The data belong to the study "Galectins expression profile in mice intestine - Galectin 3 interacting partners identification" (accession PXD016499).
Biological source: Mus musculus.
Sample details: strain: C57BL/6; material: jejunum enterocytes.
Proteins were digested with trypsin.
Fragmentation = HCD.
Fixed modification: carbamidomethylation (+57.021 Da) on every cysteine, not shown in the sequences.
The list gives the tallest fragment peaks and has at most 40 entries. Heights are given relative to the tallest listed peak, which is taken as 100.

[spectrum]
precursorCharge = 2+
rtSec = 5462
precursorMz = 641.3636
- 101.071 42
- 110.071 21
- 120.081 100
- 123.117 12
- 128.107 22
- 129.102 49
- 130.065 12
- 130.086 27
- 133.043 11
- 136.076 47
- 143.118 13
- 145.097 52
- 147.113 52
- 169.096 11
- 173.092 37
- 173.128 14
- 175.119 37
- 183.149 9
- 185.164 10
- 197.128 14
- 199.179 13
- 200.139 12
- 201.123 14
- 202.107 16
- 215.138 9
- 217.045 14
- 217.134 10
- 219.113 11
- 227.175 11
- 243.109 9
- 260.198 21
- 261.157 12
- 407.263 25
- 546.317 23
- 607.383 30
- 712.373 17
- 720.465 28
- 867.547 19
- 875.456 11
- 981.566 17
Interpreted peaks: 147.11: y1, 260.20: y2, 407.26: y3, 607.38: y5, 720.47: y6, 867.55: y7, 981.57: y8, 173.09: b2, 875.46: b8, 129.10: y1-H2O, 130.09: y1-NH3, 546.32: y9-H2O++, 145.10: a2, 173.13: int. LS-CO, 201.12: int. LS, 243.11: int. QN, 261.16: int. FL, 101.07: immonium Q, 120.08: immonium F
Suggested sequence: TAQNFLSIFLK
Certainty: 99%
Modifications: none
Mass error: -0.2 ppm
Intensity explained: 64%
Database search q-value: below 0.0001
Species: Mus musculus
Measured neutral mass: 1280.713 Da
Order not fixed by the main ion series: T1-A2, S7-I8